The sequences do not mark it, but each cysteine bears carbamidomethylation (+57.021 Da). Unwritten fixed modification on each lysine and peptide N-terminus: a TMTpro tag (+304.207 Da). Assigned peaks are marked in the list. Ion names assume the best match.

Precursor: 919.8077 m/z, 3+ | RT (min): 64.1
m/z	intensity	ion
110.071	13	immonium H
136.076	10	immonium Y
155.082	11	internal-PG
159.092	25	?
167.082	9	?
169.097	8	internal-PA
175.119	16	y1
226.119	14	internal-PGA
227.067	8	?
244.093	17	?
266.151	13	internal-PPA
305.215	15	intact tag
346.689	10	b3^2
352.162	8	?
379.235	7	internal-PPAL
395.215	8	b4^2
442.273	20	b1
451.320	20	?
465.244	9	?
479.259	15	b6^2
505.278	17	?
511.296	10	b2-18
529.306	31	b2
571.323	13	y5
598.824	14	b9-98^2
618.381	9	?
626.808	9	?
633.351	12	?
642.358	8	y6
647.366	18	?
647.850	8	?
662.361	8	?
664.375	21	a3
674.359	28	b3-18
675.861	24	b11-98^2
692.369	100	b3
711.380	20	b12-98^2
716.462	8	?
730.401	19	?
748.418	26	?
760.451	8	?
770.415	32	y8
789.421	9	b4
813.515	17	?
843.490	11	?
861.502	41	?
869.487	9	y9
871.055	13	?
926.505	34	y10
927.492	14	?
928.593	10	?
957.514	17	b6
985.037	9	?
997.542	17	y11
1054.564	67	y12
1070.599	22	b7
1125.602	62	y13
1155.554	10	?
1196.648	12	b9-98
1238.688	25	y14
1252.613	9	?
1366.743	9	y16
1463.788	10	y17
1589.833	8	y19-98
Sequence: HSYPPALGS[+79.9663]PGALAGAGVGAAGPLER [0.99]
Mods: phosphorylation on S9
Mass error: +1.5 ppm
Share of listed intensity explained: 67%
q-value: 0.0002
From protein: LIM domain-containing protein ajuba (AJUBA, Q96IF1)
Taxon: Homo sapiens
Measured neutral mass: 2756.401 Da
Order not fixed by the main ion series: P5-A6, G8-S9, G11-A12, G19-A20, G22-E25

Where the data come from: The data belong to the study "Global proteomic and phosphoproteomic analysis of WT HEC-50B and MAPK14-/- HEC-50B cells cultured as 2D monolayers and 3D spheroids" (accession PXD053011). Sample species: Homo sapiens. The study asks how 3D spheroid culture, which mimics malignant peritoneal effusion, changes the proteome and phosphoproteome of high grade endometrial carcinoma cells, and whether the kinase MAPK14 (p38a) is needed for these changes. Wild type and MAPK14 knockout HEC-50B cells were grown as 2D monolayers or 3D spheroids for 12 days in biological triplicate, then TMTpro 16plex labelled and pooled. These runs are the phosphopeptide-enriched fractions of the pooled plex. Sample details: strain: HEC-50B; material: cells; time: 12 days culture; extract: phosphopeptides (Fe-NTA enrichment); mixed conditions: wild type and MAPK14 knockout, 2D monolayer and 3D spheroid; fraction: 3. The enzyme used for digestion was trypsin. Instrument: Orbitrap Exploris 480; fragmentation: HCD.